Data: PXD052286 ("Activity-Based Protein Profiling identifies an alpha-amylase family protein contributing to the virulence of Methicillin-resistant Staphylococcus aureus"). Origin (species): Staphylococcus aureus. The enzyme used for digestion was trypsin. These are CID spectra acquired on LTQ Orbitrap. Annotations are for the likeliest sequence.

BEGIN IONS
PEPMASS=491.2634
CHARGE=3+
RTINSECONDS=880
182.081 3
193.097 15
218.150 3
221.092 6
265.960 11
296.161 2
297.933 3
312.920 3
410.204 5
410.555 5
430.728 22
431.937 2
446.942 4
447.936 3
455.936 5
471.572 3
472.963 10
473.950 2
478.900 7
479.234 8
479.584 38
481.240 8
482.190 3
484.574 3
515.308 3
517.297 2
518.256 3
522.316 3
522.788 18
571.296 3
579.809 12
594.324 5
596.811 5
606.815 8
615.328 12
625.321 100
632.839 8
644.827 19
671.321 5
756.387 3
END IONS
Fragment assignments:
| m/z | ion |
|---|---|
| 218.150 | y2 |
| 296.161 | b3-H2O |
| 410.204 | b4-H2O |
| 410.555 | y12 3+ |
| 430.728 | y8 2+ |
| 481.240 | b5-H2O |
| 522.788 | y10 2+ |
| 571.296 | y11-NH3 2+ |
| 579.809 | y11 2+ |
| 594.324 | b6-H2O |
| 606.815 | y12-NH3 2+ |
| 615.328 | y12 2+ |
| 756.387 | y7-NH3 |
Hits:
  EIANAISTNKPDAK | 0.90
Modified residues: none | Chemical formula: C62H106N18O23 | Calculated mass: 1470.7678 Da | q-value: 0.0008 | Observed mass: 1470.768 Da